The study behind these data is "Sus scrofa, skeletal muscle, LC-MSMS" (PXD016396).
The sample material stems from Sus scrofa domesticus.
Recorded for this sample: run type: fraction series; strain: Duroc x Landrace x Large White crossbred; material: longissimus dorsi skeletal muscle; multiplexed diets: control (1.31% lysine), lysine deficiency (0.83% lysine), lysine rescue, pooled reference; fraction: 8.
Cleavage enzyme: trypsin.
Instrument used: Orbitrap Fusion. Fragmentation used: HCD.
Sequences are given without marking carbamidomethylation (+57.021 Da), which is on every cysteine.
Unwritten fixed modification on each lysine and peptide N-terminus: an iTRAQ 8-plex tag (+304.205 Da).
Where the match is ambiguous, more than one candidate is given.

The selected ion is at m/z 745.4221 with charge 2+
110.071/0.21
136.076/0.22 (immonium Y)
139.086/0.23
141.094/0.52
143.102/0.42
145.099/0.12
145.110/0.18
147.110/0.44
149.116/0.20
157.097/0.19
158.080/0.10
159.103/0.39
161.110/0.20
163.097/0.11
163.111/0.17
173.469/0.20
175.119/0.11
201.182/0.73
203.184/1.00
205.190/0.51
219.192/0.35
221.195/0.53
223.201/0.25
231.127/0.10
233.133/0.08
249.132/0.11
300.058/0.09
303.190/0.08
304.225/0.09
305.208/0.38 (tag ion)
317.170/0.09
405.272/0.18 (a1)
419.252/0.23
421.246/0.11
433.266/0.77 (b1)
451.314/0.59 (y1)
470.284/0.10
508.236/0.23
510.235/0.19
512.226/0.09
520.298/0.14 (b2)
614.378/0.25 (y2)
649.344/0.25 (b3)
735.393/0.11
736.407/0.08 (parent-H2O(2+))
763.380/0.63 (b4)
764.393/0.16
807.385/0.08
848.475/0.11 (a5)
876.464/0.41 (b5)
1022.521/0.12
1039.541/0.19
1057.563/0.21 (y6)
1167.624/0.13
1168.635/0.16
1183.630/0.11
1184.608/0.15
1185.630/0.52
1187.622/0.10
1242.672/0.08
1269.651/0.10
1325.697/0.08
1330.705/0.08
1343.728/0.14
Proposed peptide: QSENLYK (98%)
Chemical formula: C52[13C]14H108N16[15N]2O20 | Precursor mass error: -6.8 ppm | Share of listed intensity explained: 28% | Stretches of unproven order: none